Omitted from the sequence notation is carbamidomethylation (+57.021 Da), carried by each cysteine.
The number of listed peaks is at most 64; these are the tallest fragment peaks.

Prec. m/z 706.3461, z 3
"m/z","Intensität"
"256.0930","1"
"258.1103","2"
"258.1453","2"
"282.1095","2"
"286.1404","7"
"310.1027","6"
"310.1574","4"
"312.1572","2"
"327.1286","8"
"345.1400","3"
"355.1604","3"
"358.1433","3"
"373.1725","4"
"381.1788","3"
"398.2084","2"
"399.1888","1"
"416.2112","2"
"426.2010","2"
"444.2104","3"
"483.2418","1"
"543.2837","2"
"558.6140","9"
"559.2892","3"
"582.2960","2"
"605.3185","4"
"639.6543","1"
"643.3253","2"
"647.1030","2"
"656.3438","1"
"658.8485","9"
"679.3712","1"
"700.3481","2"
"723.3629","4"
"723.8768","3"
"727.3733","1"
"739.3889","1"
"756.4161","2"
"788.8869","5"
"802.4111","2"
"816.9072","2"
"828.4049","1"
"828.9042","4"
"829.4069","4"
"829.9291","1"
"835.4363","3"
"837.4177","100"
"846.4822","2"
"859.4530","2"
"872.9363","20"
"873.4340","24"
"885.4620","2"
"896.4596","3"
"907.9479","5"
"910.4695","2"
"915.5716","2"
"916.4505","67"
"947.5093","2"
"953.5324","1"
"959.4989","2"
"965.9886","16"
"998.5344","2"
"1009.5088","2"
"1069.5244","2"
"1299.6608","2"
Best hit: GEVSAPMEPVREVMPWFR
Match probability: 99%
Modifications: none
Share of listed intensity explained: 76%
Backbone bonds with an ion: 9 of 17
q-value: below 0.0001
Labelled peaks:
ion	m/z
y4	605.32
y6	835.44
y10^2	658.85
y11^2	723.36
y12^2	788.89
y13^2	837.42
y14^2	872.94
y15^2	916.45
y16^2	965.99
b3	286.14
b4	373.17
b5	444.21
y10-17	1299.66
y13-18^2	828.40
y13-17^2	828.90
y15-17^2	907.95
b4-18	355.16
b5-18	426.20
a3	258.15
a5	416.21
parent-18^3	700.35
int. PME	358.14
y13-17^2 M+1	829.41
y14^2 M+1	873.43

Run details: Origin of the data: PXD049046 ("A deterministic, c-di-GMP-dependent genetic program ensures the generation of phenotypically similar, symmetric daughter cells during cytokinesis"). Sample from Myxococcus xanthus. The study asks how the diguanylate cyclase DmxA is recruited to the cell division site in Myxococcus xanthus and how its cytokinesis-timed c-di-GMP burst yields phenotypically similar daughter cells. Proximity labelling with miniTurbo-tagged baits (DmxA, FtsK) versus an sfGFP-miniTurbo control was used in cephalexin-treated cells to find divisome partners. Experimental condition: material: cells; treatment: biotin 100 µM and cephalexin 35 µg/ml; time: 4 h; medium: 1% CTT liquid medium; extract: streptavidin enrichment of biotinylated proteins, on-bead tryptic digest. The proteins underwent trypsin digestion. Instrument: Orbitrap Exploris 480, HCD.